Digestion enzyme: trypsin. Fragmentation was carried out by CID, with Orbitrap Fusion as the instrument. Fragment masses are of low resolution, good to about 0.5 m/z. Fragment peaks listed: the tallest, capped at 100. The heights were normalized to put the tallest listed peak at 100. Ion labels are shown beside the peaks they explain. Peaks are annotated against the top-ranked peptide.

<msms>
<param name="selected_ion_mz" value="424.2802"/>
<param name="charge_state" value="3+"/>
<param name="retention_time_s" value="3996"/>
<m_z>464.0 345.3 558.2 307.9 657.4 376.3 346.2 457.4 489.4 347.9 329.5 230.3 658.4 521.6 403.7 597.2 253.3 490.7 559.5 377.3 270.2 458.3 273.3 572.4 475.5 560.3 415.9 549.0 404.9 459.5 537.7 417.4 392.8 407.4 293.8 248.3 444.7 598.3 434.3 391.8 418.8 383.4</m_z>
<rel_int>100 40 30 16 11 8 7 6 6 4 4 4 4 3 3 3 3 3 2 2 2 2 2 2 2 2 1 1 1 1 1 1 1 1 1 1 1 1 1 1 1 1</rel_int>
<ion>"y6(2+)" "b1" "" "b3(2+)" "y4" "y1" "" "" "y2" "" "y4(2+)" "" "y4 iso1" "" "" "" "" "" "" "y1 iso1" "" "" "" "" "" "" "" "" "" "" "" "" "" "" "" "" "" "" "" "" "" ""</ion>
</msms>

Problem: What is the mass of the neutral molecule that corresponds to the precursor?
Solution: 1269.819 Da, where the mass equals 3 times (m/z − 1.00728).

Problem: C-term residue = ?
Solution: Lysine, K.

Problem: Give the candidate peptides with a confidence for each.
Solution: [+229.1629]-DLRPALK[+229.1629]
Match probability: 99%

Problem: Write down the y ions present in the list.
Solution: y1, y2, y4 and y6.

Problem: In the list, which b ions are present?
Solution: b1 and b3.